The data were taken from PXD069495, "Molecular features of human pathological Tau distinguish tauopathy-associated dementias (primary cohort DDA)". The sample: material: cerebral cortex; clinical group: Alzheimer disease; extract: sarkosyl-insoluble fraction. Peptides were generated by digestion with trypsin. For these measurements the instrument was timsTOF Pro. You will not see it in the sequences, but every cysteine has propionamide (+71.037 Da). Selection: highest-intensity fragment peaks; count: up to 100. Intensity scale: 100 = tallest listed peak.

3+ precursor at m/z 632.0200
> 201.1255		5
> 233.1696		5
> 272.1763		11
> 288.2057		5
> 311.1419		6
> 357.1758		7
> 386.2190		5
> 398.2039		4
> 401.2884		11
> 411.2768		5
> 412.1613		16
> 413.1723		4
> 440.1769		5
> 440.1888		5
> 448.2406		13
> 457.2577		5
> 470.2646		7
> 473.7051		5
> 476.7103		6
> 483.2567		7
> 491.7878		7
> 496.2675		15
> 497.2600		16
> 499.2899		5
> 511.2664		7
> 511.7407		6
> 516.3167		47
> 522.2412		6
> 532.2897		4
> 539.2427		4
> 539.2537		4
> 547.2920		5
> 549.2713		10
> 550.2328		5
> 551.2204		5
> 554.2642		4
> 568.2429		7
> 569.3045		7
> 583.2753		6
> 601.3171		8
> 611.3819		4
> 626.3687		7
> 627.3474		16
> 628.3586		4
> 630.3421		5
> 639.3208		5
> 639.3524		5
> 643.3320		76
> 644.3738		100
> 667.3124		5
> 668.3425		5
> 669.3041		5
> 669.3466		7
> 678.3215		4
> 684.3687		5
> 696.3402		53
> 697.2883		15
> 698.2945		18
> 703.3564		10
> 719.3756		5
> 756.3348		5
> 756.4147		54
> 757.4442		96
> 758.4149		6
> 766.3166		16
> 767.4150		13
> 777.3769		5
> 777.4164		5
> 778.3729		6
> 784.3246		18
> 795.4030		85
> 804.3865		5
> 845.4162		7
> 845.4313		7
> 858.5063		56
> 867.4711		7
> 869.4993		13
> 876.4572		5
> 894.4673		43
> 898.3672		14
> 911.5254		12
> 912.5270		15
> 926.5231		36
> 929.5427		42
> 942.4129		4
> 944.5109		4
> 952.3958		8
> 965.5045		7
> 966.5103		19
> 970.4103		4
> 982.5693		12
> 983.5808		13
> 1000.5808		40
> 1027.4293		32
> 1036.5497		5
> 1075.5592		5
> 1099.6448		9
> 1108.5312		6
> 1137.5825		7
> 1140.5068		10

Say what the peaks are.
644.3738 [y5] | 757.4442 [y6] | 795.4030 [b6] | 858.5063 [y7] | 696.3402 [b5] | 516.3167 [y4] | 894.4673 [b7] | 929.5427 [y8] | 1000.5808 [y9] | 627.3474 [y5-17] | 912.5270 [y8-17] | 983.5808 [y9-18 isotope] | 767.4150 [a6] | 911.5254 [y8-18] | 982.5693 [y9-18] | 401.2884 [y3] | 549.2713 [b4] | 1099.6448 [y10] | 470.2646 [int. LQDI] | 965.5045 [b8] | 357.1758 [int. LQD] | 626.3687 [y5-18] | 568.2429 [int. QEYF] | 483.2567 [b8^2+] | 1137.5825 [b10] | 569.3045 [b10^2+] | 491.7878 [y9-18^2+] | 311.1419 [int. YF] | 778.3729 [b6-17] | 1036.5497 [b9] | 288.2057 [y2] | 499.2899 [y4-17] | 876.4572 [b7-18] | 668.3425 [a5] | 539.2537 [int. EYFV] | 678.3215 [b5-18] | 398.2039 [b6^2+]

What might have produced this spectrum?
1) KQEYFVVAATLQDIIR, very high, 99%

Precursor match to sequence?
A theoretical m/z of 632.0193 puts the error at +1.1 ppm.